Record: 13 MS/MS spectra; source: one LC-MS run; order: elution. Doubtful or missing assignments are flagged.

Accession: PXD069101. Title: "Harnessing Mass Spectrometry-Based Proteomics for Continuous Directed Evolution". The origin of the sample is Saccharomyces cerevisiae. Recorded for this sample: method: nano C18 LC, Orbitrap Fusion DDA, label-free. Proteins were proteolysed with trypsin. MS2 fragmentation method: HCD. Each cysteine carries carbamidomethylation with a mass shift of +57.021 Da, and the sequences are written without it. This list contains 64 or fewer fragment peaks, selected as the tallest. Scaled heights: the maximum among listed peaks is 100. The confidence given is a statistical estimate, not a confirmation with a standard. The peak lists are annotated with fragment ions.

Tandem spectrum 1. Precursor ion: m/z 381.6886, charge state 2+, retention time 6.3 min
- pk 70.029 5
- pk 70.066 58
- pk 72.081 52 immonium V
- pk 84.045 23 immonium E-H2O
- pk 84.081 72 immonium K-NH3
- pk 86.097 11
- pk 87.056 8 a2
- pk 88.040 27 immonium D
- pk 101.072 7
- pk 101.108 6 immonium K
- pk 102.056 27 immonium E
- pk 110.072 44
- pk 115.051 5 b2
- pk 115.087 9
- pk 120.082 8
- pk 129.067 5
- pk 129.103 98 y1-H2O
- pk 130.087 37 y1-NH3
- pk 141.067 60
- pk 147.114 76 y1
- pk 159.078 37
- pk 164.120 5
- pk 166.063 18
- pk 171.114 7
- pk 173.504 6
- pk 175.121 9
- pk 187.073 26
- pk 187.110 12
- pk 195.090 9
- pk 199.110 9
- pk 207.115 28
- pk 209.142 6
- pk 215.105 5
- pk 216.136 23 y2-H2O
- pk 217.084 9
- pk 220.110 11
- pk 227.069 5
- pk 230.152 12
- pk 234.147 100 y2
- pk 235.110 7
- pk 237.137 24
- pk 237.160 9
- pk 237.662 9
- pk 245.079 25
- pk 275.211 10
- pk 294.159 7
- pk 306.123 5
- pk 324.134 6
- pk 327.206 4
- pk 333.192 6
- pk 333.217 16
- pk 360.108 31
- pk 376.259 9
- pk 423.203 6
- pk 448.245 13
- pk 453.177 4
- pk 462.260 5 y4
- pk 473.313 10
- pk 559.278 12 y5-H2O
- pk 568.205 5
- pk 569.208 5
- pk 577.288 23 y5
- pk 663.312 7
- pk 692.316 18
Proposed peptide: GGADVESK [probable, 95%]
Modified residues: none | Precursor mass error: +9.3 ppm | Bond coverage: 5 of 7 | Protein's organism: Saccharomyces cerevisiae | Observed mass: 761.363 Da

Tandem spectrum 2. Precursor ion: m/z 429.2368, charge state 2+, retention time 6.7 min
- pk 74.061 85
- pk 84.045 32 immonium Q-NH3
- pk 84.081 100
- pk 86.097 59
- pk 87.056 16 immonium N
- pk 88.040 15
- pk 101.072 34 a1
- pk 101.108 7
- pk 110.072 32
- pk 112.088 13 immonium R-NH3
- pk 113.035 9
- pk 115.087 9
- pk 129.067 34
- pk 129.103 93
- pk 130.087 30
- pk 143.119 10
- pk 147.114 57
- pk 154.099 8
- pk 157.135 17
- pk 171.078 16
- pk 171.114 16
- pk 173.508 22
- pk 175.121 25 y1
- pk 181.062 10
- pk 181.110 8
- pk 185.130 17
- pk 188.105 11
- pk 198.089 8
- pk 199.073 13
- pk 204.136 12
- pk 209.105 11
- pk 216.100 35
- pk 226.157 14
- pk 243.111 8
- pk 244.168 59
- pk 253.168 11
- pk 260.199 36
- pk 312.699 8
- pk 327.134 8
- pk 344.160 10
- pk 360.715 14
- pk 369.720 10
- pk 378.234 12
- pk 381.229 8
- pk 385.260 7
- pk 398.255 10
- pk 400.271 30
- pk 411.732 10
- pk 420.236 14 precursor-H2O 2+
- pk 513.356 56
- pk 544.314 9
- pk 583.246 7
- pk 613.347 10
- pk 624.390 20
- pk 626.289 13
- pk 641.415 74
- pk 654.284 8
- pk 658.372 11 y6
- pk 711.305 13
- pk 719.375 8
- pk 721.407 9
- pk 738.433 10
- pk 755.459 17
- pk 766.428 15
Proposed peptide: QAANQAVR [probable, 90%]
Modified residues: none | Precursor mass error: +8.8 ppm | Bond coverage: 2 of 7 | Protein's organism: Saccharomyces cerevisiae | Observed mass: 856.459 Da

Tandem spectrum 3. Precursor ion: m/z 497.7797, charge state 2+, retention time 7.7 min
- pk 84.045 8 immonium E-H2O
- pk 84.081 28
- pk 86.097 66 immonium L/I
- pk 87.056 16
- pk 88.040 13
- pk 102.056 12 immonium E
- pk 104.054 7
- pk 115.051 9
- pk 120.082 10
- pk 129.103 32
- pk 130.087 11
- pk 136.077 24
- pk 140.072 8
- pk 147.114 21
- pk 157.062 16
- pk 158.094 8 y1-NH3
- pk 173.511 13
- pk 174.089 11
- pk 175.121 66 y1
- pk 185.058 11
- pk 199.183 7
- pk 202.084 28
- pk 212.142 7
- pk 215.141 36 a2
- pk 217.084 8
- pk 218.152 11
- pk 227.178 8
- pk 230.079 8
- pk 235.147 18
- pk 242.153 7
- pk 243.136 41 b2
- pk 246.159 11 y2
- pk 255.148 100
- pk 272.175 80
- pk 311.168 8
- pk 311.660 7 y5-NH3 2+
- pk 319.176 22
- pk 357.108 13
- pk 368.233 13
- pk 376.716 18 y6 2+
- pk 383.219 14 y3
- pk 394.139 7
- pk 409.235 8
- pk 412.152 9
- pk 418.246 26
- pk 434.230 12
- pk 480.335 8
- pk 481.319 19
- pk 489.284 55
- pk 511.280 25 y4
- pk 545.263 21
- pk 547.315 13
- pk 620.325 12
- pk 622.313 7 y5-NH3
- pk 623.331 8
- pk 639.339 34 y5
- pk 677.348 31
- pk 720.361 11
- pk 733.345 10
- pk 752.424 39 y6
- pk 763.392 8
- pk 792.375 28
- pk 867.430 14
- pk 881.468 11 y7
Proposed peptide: LEIQQHAR [secure, 99%]
Modified residues: none | Precursor mass error: +9.3 ppm | Bond coverage: 7 of 7 | Protein's organism: Saccharomyces cerevisiae | Observed mass: 993.545 Da

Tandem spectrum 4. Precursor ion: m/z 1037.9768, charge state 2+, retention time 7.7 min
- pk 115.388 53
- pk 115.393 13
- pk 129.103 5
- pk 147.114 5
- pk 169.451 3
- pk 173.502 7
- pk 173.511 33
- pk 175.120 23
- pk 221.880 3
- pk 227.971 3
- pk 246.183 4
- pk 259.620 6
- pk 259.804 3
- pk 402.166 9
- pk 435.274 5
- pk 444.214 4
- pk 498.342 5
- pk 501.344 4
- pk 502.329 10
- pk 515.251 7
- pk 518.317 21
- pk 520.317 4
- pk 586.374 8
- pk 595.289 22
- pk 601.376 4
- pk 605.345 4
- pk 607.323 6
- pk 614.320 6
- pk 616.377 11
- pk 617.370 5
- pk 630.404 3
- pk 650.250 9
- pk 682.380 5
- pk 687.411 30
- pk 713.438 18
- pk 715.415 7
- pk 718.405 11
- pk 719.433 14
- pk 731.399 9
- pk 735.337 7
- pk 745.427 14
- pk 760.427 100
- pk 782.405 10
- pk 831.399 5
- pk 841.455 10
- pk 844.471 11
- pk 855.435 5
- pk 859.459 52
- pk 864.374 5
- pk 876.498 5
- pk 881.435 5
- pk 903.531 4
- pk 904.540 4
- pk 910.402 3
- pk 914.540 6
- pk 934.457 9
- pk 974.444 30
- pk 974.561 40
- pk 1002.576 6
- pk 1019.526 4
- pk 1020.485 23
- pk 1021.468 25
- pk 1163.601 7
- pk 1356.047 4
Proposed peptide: no reliable match
Observed mass: 2073.939 Da

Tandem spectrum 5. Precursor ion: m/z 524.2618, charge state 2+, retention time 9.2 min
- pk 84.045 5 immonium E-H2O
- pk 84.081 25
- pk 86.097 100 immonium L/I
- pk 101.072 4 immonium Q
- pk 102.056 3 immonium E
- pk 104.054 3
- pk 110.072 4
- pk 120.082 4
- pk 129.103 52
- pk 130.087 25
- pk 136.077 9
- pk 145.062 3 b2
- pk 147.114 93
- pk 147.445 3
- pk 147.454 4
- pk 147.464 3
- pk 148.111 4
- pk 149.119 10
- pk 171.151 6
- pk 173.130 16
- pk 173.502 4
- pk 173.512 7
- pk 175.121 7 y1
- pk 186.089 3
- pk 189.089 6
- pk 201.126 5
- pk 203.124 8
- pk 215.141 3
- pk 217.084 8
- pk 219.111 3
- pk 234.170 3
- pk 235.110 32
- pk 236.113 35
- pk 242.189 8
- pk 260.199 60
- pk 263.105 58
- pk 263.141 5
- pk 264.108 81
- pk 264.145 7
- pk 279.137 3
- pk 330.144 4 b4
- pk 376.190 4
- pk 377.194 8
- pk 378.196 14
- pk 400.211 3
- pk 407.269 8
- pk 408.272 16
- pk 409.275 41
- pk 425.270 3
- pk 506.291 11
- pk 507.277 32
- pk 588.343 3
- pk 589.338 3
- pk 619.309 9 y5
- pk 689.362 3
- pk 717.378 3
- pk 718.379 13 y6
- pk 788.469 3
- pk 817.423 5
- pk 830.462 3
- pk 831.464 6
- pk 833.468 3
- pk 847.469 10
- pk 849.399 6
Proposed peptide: SGGQVSDELR [probable, 90%]
Modified residues: none | Precursor mass error: +9.3 ppm | Bond coverage: 4 of 9 | Protein's organism: Saccharomyces cerevisiae | Observed mass: 1046.509 Da

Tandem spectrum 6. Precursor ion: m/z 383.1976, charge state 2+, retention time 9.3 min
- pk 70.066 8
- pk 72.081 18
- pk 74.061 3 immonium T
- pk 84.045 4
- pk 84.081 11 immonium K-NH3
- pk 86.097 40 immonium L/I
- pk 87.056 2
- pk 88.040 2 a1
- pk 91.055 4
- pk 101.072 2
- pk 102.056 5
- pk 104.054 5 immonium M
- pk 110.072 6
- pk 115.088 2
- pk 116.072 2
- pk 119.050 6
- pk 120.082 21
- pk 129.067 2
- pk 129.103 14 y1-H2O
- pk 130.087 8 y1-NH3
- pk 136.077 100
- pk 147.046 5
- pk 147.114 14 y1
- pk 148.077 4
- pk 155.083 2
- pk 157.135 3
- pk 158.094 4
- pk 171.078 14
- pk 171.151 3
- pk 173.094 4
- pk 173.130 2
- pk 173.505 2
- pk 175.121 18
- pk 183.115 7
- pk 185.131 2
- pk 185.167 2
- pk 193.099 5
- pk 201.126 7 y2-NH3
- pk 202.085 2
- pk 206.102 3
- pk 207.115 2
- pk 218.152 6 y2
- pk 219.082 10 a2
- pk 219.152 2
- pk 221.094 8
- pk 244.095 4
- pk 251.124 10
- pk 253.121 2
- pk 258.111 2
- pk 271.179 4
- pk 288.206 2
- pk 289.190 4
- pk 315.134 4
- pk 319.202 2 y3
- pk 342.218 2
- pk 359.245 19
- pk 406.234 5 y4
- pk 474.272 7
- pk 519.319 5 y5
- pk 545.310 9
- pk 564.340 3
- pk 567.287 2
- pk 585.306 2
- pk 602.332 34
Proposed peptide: DMLSTAK [secure, 99%]
Modified residues: none | Precursor mass error: +8.9 ppm | Bond coverage: 5 of 6 | Protein's organism: Saccharomyces cerevisiae | Observed mass: 764.381 Da

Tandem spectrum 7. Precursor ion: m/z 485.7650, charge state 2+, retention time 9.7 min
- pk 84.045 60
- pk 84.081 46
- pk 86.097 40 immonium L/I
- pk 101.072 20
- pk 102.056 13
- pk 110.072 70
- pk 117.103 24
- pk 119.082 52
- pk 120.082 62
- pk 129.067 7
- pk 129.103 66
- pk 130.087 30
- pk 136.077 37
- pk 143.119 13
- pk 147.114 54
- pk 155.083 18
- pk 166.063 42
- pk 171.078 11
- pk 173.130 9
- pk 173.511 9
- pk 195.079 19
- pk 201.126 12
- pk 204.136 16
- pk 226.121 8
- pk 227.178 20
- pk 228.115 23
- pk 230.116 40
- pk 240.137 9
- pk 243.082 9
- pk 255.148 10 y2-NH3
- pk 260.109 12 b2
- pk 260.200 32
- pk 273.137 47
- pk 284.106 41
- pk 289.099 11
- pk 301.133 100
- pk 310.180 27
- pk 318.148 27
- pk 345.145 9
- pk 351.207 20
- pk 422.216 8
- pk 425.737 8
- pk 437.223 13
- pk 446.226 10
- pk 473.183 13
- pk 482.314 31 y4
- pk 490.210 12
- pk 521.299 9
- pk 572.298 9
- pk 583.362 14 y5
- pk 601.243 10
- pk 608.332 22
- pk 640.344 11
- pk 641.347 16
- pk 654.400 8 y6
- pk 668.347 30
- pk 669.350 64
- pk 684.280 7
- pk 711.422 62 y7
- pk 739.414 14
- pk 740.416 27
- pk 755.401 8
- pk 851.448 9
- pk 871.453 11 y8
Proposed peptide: VCGATPLPR [probable, 90%]
Modified residues: only the fixed ones | Precursor mass error: +9.1 ppm | Bond coverage: 5 of 8 | Protein's organism: Saccharomyces cerevisiae | Observed mass: 969.515 Da

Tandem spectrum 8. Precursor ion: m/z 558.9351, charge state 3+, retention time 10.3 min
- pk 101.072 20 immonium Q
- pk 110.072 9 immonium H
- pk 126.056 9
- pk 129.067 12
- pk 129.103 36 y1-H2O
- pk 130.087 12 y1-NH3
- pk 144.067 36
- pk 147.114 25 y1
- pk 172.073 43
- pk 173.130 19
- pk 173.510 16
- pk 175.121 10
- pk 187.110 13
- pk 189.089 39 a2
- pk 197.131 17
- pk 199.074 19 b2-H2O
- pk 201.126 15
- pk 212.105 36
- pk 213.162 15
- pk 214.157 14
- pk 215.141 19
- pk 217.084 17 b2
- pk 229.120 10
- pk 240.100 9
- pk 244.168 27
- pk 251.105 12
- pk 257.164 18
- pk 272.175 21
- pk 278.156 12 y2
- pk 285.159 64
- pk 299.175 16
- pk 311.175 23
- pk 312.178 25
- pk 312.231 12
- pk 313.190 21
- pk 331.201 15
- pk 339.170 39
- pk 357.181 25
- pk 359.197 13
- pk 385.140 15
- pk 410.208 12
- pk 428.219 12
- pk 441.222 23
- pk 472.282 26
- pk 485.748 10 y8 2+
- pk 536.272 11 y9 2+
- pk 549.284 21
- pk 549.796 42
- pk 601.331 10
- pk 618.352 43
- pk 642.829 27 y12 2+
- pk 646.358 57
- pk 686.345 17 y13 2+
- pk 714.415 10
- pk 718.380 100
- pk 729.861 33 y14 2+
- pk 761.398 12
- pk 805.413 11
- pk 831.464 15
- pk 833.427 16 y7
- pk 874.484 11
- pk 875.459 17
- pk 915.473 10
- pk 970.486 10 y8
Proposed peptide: DTSSGGVTHANEQLMK [secure, 99%]
Modified residues: none | Precursor mass error: +9.3 ppm | Bond coverage: 8 of 15 | Protein's organism: Saccharomyces cerevisiae | Observed mass: 1673.783 Da

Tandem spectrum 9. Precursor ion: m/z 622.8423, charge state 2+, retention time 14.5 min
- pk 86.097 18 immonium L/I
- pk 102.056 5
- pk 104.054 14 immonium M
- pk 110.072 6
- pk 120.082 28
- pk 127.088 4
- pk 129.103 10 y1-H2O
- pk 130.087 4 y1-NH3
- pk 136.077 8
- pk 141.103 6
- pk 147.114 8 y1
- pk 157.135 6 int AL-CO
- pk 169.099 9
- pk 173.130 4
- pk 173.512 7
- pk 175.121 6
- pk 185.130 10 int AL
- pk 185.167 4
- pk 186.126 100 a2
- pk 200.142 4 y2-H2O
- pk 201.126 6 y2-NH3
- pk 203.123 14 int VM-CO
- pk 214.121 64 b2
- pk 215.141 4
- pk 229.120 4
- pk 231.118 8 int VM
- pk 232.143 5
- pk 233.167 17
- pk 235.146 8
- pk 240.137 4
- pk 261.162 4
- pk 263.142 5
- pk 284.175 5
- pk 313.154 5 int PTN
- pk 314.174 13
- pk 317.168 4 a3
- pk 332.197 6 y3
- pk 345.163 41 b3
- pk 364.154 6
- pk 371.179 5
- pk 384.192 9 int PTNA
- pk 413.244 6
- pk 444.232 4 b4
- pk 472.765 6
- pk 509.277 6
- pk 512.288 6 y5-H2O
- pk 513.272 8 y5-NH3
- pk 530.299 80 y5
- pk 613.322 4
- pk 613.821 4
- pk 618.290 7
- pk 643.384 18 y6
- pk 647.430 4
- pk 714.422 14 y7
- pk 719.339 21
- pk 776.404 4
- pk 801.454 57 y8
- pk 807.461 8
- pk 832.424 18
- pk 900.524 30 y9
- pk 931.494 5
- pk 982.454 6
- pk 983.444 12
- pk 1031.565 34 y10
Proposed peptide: NVMVSALPTNAK [secure, 99%]
Modified residues: none | Precursor mass error: +8.5 ppm | Bond coverage: 8 of 11 | Protein's organism: Saccharomyces cerevisiae | Observed mass: 1243.670 Da

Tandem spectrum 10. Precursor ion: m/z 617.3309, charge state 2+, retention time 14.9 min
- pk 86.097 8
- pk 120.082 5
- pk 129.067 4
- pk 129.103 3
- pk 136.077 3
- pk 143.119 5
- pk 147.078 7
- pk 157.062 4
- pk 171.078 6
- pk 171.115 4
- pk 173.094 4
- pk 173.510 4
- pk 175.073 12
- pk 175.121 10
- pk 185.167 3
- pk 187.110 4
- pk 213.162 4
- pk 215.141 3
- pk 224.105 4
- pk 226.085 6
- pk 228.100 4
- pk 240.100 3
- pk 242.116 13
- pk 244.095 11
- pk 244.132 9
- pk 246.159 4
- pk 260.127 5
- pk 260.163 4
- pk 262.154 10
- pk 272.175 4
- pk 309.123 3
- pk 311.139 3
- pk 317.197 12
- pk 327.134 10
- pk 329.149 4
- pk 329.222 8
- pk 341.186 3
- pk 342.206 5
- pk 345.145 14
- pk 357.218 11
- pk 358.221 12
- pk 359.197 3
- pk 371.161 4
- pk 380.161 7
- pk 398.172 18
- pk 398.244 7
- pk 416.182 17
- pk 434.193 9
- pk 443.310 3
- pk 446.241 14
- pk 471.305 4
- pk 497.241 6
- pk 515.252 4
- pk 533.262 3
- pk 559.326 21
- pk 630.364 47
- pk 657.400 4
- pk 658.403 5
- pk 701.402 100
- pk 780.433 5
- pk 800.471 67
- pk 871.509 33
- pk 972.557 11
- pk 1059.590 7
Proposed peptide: unassigned
Observed mass: 1232.647 Da

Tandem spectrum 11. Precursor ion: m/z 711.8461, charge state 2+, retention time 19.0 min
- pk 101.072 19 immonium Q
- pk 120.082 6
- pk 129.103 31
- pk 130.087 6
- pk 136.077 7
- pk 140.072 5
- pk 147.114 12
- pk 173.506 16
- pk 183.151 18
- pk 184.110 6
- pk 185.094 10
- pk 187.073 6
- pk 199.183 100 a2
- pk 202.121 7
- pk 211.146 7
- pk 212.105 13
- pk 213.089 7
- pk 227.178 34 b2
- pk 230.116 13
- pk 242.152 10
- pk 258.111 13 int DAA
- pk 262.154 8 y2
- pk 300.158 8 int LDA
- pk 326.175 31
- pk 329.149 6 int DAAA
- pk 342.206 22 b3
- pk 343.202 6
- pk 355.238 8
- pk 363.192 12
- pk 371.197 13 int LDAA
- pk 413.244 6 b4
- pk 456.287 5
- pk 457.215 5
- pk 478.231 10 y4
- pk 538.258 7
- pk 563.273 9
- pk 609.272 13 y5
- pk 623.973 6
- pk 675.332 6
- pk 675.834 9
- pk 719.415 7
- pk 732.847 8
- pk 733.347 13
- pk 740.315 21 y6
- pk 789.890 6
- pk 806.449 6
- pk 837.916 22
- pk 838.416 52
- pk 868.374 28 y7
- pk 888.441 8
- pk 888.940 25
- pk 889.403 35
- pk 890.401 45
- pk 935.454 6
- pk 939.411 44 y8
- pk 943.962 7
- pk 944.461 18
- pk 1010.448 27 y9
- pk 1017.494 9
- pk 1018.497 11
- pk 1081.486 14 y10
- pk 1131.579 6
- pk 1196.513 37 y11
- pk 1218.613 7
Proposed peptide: LLDAAAQMMSESR [secure, 99%]
Modified residues: none | Precursor mass error: +9.4 ppm | Bond coverage: 9 of 12 | Protein's organism: Saccharomyces cerevisiae | Observed mass: 1421.678 Da
Probably mixed in: LLQTPIDMSLKPNDAESEK, 3+, precursor 710.37. Ions: 147.114 = y1; 355.238 = b3; 363.192 = y3; 456.287 = b4; 563.273 = y5; 889.403 = y8; 1017.494 = y9

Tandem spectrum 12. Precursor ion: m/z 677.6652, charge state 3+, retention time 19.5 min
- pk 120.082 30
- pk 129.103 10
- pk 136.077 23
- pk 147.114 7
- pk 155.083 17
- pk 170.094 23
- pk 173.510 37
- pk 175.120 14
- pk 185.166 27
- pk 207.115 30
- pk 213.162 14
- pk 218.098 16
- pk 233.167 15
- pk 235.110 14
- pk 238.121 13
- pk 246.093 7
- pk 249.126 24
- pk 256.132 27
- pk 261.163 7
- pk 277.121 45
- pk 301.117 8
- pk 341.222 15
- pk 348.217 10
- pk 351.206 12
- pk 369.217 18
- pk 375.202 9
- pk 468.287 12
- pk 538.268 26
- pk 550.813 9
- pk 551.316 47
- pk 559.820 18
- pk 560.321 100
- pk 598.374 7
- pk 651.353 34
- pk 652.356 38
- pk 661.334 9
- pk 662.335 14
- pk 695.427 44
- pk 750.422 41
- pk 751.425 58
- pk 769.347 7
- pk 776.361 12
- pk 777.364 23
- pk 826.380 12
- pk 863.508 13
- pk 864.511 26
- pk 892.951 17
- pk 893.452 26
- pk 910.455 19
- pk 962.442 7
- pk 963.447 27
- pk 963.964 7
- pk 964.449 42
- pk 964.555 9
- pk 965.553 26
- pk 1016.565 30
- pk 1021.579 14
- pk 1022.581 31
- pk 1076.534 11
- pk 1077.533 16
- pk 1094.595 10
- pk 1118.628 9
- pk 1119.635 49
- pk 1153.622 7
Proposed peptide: no confident match
Observed mass: 2029.974 Da

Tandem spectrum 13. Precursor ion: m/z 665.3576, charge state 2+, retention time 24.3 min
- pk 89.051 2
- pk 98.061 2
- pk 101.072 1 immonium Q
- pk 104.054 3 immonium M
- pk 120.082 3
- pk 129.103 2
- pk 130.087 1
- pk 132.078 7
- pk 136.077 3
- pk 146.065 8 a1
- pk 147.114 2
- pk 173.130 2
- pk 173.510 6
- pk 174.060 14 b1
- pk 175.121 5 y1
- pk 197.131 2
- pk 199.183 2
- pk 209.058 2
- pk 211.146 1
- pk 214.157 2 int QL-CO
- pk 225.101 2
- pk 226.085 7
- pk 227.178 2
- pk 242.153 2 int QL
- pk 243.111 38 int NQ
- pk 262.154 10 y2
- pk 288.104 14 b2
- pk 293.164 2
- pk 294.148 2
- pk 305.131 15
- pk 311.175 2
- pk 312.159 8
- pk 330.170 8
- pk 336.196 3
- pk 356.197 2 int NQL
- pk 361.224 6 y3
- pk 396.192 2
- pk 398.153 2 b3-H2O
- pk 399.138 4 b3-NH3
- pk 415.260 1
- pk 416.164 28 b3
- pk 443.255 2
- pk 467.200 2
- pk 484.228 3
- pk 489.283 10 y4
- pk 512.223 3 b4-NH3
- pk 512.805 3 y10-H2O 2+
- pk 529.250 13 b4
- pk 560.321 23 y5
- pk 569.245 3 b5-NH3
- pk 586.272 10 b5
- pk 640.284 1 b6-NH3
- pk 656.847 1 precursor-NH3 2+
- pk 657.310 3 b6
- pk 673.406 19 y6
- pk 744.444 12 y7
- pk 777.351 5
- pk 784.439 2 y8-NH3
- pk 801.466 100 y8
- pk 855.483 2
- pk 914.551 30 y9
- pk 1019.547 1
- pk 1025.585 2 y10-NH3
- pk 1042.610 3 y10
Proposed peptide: [Acetyl]-MNQLGALAQVSR [secure, 99%]
Modified residues: acetylation on the N-terminus | Precursor mass error: +10.2 ppm | Bond coverage: 11 of 11 | Protein's organism: Saccharomyces cerevisiae | Observed mass: 1328.701 Da